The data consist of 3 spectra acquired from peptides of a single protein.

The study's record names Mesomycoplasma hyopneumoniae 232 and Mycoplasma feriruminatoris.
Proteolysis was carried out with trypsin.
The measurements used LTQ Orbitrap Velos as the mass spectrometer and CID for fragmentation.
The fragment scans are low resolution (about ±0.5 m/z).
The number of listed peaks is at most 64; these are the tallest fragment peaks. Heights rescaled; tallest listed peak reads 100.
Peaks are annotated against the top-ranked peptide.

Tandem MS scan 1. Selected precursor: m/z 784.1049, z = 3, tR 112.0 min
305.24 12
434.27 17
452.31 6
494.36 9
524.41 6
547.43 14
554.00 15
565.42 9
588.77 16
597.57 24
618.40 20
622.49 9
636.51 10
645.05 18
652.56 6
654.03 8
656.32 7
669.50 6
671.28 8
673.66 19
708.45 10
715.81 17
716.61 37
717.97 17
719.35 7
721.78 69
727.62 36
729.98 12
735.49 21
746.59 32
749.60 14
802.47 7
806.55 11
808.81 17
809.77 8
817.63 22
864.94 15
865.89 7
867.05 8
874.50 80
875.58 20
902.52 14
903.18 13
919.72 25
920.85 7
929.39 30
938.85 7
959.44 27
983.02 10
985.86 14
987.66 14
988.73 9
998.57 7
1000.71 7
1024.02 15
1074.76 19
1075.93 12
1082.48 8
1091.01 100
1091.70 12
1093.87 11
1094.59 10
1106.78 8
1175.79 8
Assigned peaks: 305.24 -> y3; 434.27 -> y4; 494.36 -> b5; 547.43 -> y5; 618.40 -> y6; 622.49 -> b6; 673.66 -> b13-18(2+); 716.61 -> y13(2+); 729.98 -> b14-18(2+); 735.49 -> b7; 746.59 -> y7; 806.55 -> b8; 808.81 -> y15(2+); 864.94 -> y16(2+); 867.05 -> b16(2+); 874.50 -> y8; 875.58 -> y8 iso1; 902.52 -> b17(2+) or b9-17; 919.72 -> b9; 920.85 -> b9 iso1; 929.39 -> y17(2+); 959.44 -> b18(2+); 985.86 -> y18(2+); 987.66 -> y9; 988.73 -> y9 iso1; 1074.76 -> y10; 1075.93 -> y10 iso1; 1091.01 -> y20(2+); 1093.87 -> b21-18(2+)
Best match: AVPLLQIALDNQSIQQAIESAK (confident, 99%)

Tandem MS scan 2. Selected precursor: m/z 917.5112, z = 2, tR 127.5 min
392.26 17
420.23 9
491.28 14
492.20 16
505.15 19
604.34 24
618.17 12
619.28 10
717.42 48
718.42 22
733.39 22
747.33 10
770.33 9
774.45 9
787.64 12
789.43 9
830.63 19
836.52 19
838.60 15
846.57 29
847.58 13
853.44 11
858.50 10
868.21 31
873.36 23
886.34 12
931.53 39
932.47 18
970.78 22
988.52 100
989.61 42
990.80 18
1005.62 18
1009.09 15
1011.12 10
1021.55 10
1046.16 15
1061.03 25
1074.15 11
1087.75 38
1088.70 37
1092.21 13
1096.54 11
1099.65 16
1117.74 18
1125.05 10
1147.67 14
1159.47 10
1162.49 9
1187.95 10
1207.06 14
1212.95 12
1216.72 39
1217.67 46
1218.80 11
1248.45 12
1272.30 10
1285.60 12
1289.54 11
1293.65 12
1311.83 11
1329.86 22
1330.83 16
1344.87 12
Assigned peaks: 392.26 -> b3; 420.23 -> y4; 491.28 -> y5; 505.15 -> b4; 604.34 -> y6; 717.42 -> y7; 718.42 -> y7 iso1; 747.33 -> b6; 830.63 -> y8; 846.57 -> b7; 847.58 -> b7 iso1; 931.53 -> y9; 932.47 -> y9 iso1; 988.52 -> y10; 989.61 -> y10 iso1; 1087.75 -> y11; 1099.65 -> b10-18; 1117.74 -> b10; 1216.72 -> y12; 1311.83 -> y13-18; 1329.86 -> y13; 1330.83 -> y13 iso1
Best match: YIDIIEVGTILLASEGK (confident, 99%)

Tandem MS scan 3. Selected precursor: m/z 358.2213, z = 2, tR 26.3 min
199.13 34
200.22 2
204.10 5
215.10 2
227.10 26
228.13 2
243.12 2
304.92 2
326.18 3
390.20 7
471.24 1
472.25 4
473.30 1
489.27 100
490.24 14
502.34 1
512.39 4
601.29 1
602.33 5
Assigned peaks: 199.13 -> a2; 204.10 -> y2; 227.10 -> b2; 326.18 -> b3; 390.20 -> y4; 471.24 -> y5-18; 472.25 -> y5-17; 473.30 -> y5-17 iso1; 489.27 -> y5; 490.24 -> y5 iso1; 512.39 -> b5; 602.33 -> y6
Best match: IIVADGK (confident, 99%)

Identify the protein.
Hexulose-6-phosphate synthase (sgaH, Q600L4, Mesomycoplasma hyopneumoniae).

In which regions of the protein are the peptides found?
AVPLLQIALDNQSIQQAIESAK (2-23), YIDIIEVGTILLASEGK (28-44), IIVADGK (58-64).

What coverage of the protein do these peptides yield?
Residue count: 46 covered of 222 total (21%).